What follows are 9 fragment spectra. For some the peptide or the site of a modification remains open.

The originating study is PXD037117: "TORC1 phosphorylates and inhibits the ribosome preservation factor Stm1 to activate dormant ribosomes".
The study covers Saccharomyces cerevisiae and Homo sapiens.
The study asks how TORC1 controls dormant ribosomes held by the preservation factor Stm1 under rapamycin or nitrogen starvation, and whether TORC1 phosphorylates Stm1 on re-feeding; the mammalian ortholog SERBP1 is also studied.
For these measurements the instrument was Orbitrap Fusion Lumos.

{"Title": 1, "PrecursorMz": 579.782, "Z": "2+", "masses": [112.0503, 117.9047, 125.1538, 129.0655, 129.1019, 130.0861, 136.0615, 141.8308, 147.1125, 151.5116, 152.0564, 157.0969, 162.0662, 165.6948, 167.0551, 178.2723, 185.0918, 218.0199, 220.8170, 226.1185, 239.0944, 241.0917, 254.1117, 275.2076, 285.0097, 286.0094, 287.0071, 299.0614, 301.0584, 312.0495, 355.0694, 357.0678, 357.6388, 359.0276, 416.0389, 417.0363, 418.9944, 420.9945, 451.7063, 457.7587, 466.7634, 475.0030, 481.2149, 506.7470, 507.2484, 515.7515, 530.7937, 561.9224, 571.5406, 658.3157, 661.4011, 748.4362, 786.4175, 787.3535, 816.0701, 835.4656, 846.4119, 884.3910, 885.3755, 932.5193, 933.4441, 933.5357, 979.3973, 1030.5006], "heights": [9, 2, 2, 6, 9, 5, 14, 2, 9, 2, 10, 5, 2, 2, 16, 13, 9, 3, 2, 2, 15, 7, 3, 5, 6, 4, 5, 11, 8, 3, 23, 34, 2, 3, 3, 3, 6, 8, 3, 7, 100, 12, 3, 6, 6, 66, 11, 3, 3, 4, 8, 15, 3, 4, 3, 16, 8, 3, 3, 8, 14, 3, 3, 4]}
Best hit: GAPSSGS[Phospho]FLKK
Estimated confidence: 0.80
Also possible: GAPSS[Phospho]GSFLKK [0.20]
Localization is not certain.
Labelled peaks for the leading candidate:
m/z 147.11: y(1)
m/z 275.21: y(2)
m/z 846.41: y(7)
m/z 933.44: y(8)
m/z 1030.50: y(9)
m/z 515.75: y(9) 2+
m/z 129.07: b(2)
m/z 226.12: b(3)
m/z 129.10: y(1)-H2O
m/z 130.09: y(1)-NH3
m/z 661.40: y(6)-H3PO4
m/z 748.44: y(7)-H3PO4
m/z 835.47: y(8)-H3PO4
m/z 932.52: y(9)-H3PO4
m/z 466.76: y(9)-H3PO4 2+
m/z 530.79: prec-H3PO4 2+
m/z 157.10: internal PS-CO
m/z 185.09: internal PS
m/z 933.54: y(9)-H3PO4 isotope

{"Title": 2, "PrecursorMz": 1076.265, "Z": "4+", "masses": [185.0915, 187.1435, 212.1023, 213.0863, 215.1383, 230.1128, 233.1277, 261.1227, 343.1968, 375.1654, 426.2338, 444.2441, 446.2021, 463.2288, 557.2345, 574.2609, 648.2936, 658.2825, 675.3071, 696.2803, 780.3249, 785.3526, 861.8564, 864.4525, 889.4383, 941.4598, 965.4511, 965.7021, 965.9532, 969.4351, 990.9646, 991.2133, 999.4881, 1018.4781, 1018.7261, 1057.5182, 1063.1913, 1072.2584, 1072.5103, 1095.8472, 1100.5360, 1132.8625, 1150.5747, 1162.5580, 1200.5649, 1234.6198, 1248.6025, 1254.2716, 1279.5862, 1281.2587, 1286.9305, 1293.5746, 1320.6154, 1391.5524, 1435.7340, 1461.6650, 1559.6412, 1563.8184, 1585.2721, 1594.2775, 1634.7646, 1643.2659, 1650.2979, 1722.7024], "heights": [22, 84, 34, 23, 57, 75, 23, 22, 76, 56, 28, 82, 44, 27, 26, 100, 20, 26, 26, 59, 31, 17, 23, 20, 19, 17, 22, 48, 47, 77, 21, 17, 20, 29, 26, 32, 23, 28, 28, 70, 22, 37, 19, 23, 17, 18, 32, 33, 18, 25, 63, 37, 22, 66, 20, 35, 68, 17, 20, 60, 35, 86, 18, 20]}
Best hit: no confident match

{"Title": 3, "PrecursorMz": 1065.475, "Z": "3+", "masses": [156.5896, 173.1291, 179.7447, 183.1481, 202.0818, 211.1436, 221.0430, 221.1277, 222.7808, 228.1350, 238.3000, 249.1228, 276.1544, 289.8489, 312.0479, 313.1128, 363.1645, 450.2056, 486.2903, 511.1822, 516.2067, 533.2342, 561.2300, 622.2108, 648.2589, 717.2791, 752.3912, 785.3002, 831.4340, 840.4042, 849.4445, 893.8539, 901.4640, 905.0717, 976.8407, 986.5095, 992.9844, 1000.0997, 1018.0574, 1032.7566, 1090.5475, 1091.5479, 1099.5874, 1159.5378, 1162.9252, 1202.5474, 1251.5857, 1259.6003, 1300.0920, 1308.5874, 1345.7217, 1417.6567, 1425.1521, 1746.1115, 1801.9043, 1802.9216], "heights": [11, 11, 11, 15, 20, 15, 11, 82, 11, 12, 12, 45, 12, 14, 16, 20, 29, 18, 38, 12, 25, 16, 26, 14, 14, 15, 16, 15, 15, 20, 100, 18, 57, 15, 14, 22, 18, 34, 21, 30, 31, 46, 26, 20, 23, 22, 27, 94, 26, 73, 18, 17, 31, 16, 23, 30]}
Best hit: TFNSEPDSSFNS[Phospho]PGSSQFVIHPHEPLEK
Estimated confidence: 0.85
Also possible: TFNSEPDSS[Phospho]FNSPGSSQFVIHPHEPLEK [0.05]; TFNSEPDS[Phospho]SFNSPGSSQFVIHPHEPLEK [0.05]
Localization is not certain.
Labelled peaks for the leading candidate:
m/z 276.15: y(2)
m/z 486.29: y(4)
m/z 752.39: y(6)
m/z 849.44: y(7)
m/z 986.51: y(8)
m/z 1099.59: y(9)
m/z 1345.72: y(11)
m/z 1801.90: y(16)
m/z 901.46: y(16) 2+
m/z 1202.55: y(21) 2+
m/z 1308.59: y(23) 2+
m/z 249.12: b(2)
m/z 363.16: b(3)
m/z 831.43: y(7)-H2O
m/z 1259.60: y(23)-H3PO4 2+
m/z 561.23: b(5)-H2O
m/z 221.13: a(2)
m/z 183.15: internal PL-CO
m/z 202.08: internal NS
m/z 211.14: internal PL
m/z 648.26: internal PDSSFN
m/z 1802.92: y(16) isotope

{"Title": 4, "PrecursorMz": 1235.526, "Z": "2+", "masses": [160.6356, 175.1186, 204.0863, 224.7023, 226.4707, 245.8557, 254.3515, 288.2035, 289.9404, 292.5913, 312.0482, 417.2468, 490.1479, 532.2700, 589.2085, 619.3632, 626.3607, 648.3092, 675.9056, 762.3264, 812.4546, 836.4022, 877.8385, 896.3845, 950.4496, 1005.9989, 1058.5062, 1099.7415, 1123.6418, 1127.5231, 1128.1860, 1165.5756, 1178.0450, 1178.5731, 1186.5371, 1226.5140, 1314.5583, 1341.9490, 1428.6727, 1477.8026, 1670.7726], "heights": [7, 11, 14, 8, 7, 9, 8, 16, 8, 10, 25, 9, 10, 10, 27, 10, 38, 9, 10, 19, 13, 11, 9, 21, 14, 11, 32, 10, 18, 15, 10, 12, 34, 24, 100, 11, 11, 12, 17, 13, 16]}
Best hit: TEQDDILETEAS[Phospho]PAKDDDEIR
Estimated confidence: 0.98
Also possible: none found
Labelled peaks:
m/z 175.12: y(1)
m/z 288.20: y(2)
m/z 417.25: y(3)
m/z 532.27: y(4)
m/z 762.33: y(6)
m/z 1058.51: y(9)
m/z 589.21: b(5)
m/z 1127.52: y(10)-H3PO4
m/z 1428.67: y(13)-H3PO4
m/z 1670.77: y(15)-H3PO4
m/z 1314.56: b(12)-H3PO4
m/z 1186.54: prec-H3PO4 2+
m/z 1226.51: prec-H2O 2+

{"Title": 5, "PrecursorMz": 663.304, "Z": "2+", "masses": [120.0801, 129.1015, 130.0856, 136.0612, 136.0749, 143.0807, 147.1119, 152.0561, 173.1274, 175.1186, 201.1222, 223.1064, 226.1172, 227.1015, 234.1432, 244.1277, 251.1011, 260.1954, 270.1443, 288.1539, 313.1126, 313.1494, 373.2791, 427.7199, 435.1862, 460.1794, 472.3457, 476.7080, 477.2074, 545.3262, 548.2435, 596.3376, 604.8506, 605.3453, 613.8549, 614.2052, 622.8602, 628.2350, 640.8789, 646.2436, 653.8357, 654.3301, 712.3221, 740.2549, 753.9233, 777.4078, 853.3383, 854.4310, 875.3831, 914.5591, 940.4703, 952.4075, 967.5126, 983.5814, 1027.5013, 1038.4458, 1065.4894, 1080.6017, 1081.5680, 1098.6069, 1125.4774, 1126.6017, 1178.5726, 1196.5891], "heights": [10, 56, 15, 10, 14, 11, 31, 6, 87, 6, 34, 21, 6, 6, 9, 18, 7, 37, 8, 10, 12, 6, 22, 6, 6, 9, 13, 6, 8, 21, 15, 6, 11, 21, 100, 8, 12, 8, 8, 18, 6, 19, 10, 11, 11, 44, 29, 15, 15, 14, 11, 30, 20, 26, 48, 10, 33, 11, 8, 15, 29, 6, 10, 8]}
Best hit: SLSYYS[Phospho]PTISK
Estimated confidence: 0.98
Also possible: none found
Labelled peaks:
m/z 147.11: y(1)
m/z 234.14: y(2)
m/z 545.33: y(5)
m/z 712.32: y(6)
m/z 875.38: y(7)
m/z 1038.45: y(8)
m/z 1125.48: y(9)
m/z 201.12: b(2)
m/z 288.15: b(3)
m/z 129.10: y(1)-H2O
m/z 130.09: y(1)-NH3
m/z 777.41: y(7)-H3PO4
m/z 940.47: y(8)-H3PO4
m/z 1027.50: y(9)-H3PO4
m/z 270.14: b(3)-H2O
m/z 173.13: a(2)
m/z 136.07: imm(Y)

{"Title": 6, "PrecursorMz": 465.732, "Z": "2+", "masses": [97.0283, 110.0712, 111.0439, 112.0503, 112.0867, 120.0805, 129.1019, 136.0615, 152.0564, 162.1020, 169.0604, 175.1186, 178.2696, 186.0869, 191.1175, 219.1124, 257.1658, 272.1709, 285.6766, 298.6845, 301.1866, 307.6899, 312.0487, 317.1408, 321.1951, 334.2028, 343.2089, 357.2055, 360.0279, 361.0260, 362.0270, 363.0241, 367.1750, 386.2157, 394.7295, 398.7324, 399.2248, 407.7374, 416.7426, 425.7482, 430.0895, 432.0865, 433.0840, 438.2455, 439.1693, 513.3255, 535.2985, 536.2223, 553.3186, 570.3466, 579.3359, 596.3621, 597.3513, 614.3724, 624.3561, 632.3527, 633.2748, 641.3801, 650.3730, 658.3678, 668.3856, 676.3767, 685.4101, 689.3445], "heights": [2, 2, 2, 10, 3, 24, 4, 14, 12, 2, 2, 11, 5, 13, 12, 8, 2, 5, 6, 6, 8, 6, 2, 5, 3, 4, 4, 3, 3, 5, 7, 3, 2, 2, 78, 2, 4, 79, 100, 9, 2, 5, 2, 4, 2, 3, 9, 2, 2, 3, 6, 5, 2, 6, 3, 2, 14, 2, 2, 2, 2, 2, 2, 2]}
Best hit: FATS[Phospho]LRR
Estimated confidence: 0.95
Also possible: none found
Labelled peaks:
m/z 175.12: y(1)
m/z 219.11: b(2)
m/z 513.33: y(4)-H3PO4
m/z 257.17: y(4)-H3PO4 2+
m/z 614.37: y(5)-H3PO4
m/z 307.69: y(5)-H3PO4 2+
m/z 685.41: y(6)-H3PO4
m/z 343.21: y(6)-H3PO4 2+
m/z 658.37: b(6)-H3PO4
m/z 191.12: a(2)
m/z 416.74: prec-H3PO4 2+
m/z 112.09: imm(R-NH3)
m/z 120.08: imm(F)

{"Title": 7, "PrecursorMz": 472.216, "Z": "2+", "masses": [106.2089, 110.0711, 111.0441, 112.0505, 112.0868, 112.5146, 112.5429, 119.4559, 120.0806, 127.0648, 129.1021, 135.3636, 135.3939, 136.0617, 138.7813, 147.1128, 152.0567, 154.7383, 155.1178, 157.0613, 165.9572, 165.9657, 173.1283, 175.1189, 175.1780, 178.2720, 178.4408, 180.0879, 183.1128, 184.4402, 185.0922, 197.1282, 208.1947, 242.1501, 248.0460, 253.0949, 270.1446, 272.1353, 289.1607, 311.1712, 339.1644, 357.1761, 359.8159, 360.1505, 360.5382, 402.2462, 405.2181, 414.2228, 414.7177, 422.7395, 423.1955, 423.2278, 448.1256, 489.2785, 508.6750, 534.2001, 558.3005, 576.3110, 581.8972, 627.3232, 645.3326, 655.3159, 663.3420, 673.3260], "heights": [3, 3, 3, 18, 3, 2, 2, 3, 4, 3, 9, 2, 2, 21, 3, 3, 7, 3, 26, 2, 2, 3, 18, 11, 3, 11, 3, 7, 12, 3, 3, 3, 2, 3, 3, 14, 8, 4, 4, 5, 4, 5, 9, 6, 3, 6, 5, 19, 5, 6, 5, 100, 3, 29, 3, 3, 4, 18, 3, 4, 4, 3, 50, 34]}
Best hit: S[Phospho]ISSSLNR
Estimated confidence: 0.99
Also possible: none found
Labelled peaks:
m/z 175.12: y(1)
m/z 289.16: y(2)
m/z 402.25: y(3)
m/z 489.28: y(4)
m/z 576.31: y(5)
m/z 663.34: y(6)
m/z 272.14: y(2)-NH3
m/z 558.30: y(5)-H2O
m/z 645.33: y(6)-H2O
m/z 183.11: b(2)-H3PO4
m/z 270.14: b(3)-H3PO4
m/z 357.18: b(4)-H3PO4
m/z 253.09: a(2)
m/z 423.23: prec-H3PO4 2+
m/z 112.09: imm(R-NH3)

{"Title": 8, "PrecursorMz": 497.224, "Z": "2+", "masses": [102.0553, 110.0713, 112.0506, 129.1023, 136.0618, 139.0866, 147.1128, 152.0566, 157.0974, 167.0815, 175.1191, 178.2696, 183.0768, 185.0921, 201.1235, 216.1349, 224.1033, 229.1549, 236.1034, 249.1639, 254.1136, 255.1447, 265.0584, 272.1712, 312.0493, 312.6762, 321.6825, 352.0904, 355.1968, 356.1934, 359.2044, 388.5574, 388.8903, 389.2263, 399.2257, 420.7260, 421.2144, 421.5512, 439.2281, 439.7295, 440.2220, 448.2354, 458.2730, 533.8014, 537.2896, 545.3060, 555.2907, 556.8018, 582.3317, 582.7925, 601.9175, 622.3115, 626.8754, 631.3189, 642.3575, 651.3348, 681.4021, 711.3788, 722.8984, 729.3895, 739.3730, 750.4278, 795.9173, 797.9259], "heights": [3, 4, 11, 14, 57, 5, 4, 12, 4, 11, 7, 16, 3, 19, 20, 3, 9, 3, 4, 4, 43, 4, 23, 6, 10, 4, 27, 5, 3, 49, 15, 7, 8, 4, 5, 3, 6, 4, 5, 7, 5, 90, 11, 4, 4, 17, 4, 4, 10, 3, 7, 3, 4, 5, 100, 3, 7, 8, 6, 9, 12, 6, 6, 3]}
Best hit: S[Phospho]PSPSVSPR
Estimated confidence: 0.70
Also possible: SPS[Phospho]PSVSPR [0.25]
Localization is not certain.
Labelled peaks for the leading candidate:
m/z 175.12: y(1)
m/z 272.17: y(2)
m/z 359.20: y(3)
m/z 458.27: y(4)
m/z 545.31: y(5)
m/z 642.36: y(6)
m/z 321.68: y(6) 2+
m/z 729.39: y(7)
m/z 265.06: b(2)
m/z 352.09: b(3)
m/z 255.14: y(2)-NH3
m/z 312.68: y(6)-H2O 2+
m/z 711.38: y(7)-H2O
m/z 356.19: y(7)-H2O 2+
m/z 167.08: b(2)-H3PO4
m/z 254.11: b(3)-H3PO4
m/z 448.24: prec-H3PO4 2+
m/z 157.10: internal PS-CO
m/z 185.09: internal PS

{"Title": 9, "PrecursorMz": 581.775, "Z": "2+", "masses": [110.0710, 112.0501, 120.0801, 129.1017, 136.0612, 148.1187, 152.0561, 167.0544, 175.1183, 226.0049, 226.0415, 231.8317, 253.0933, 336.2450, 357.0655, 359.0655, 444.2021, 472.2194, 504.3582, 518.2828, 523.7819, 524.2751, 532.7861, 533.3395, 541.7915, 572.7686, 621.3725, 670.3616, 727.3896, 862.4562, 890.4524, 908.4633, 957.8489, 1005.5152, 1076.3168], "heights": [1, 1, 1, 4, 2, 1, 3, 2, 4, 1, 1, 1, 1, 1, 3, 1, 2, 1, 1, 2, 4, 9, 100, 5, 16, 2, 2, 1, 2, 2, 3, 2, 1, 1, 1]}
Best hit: RSMS[Phospho]LLGYR
Estimated confidence: 0.65
Also possible: RS[Phospho]MSLLGYR [0.35]
Localization is not certain.
Labelled peaks for the leading candidate:
m/z 175.12: y(1)
m/z 621.37: y(5)
m/z 908.46: y(8)-H3PO4
m/z 444.20: b(4)-H3PO4
m/z 670.36: b(6)-H3PO4
m/z 727.39: b(7)-H3PO4
m/z 890.45: b(8)-H3PO4
m/z 532.79: prec-H3PO4 2+
m/z 572.77: prec-H2O 2+